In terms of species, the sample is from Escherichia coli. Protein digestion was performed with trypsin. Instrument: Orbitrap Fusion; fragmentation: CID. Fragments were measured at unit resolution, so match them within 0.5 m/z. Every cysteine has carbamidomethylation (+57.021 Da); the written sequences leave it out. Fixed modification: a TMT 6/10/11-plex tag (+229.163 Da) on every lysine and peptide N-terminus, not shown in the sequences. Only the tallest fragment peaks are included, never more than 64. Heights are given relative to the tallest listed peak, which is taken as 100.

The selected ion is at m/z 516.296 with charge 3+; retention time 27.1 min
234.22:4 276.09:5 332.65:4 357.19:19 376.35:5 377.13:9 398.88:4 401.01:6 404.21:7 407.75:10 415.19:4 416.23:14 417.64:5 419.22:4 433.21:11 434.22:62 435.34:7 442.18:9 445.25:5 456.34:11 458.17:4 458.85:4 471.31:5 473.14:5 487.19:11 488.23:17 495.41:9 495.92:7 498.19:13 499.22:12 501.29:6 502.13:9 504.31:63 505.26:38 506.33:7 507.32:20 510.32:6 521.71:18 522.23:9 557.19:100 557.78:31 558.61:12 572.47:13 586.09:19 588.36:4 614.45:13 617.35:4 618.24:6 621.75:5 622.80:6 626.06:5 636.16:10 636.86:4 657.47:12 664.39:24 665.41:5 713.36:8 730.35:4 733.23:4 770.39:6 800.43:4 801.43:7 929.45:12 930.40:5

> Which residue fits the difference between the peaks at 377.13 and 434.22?
The interval measures 57.09 and matches glycine (G), residue mass 57.02.

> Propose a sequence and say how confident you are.
#1 EAAIVTDIAGTTR	confident, 99%

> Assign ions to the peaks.
b9++ (557.19), y4+ (434.22), b10++ or y12-H2O++ (586.09), b8++ (521.71), y5-NH3+ (488.23), y4-H2O+ (416.23), b4+ (614.45), b7+ (929.45), b7-H2O++ (456.34), y5-H2O+ (487.19), b6++ (407.75), y3+ (377.13), b5+ (713.36), y4+ isotope (435.34), b3+ (501.29), y6+ (618.24), b7+ isotope (930.40), y2+ (276.09), y7+ (733.23)

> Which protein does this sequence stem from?
tRNA modification GTPase MnmE (mnmE, Q8XB41), residues 240 to 252.

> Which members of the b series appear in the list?
b3, b4, b5, b6, b7, b8 and b9.

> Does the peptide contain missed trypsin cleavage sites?
Missed cleavages: none.

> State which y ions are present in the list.
y2, y3, y4, y6 and y7.